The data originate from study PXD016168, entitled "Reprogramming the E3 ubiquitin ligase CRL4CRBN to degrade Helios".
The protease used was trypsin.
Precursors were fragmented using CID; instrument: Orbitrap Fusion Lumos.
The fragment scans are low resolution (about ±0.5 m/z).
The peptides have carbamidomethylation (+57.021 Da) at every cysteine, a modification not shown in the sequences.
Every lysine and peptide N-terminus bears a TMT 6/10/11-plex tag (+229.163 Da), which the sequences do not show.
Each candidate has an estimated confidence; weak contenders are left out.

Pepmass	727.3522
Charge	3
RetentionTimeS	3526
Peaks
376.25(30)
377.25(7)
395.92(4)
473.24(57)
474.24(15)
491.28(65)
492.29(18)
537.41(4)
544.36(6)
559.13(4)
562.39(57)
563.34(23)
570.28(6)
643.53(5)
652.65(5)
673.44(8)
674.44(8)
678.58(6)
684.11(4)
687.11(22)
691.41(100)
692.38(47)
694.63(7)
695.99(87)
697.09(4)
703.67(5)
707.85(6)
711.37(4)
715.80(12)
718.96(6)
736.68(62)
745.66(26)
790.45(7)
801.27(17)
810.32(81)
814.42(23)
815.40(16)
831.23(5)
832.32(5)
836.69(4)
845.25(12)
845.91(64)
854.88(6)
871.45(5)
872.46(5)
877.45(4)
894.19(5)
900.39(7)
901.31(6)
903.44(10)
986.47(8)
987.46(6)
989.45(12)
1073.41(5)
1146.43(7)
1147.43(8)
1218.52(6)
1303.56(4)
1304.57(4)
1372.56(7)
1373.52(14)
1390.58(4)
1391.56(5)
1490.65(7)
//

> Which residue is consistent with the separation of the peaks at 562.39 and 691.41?
The gap equals 129.02 and corresponds to glutamate (E), which has a residue mass of 129.04.

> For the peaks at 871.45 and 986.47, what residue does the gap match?
The difference is 115.02, which corresponds to aspartate (D), residue mass 115.03.

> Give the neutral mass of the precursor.
Mass (neutral) 2179.035 Da, computed as (m/z − 1.00728) × 3.

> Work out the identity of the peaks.
* 376.25 = y1
* 491.28 = y2
* 562.39 = y3
* 691.41 = y4
* 790.45 = y5
* 877.45 = y6
* 473.24 = b2
* 570.28 = b3
* 814.42 = b5
* 871.45 = b6
* 986.47 = b7
* 1073.41 = b8
* 537.41 = b8++
* 1303.56 = b10
* 1390.58 = b11
* 695.99 = b11++
* 745.66 = b12++
* 810.32 = b13++
* 544.36 = y3-H2O
* 673.44 = y4-H2O
* 1372.56 = b11-H2O
* 1373.52 = b11-NH3
* 801.27 = b13-H2O++ or b13-NH3++
* 845.25 = b14++ or y14-H2O++
* 377.25 = y1 isotope
* 492.29 = y2 isotope
* 563.34 = y3 isotope
* 692.38 = y4 isotope
* 1304.57 = b10 isotope

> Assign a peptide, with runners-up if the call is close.
1. DQPPFGDSDDSVEADK: near certain, 99%

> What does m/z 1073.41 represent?
The m/z 1073.41 peak is b8, meaning the first 8 residues (DQPPFGDS), charge 1+.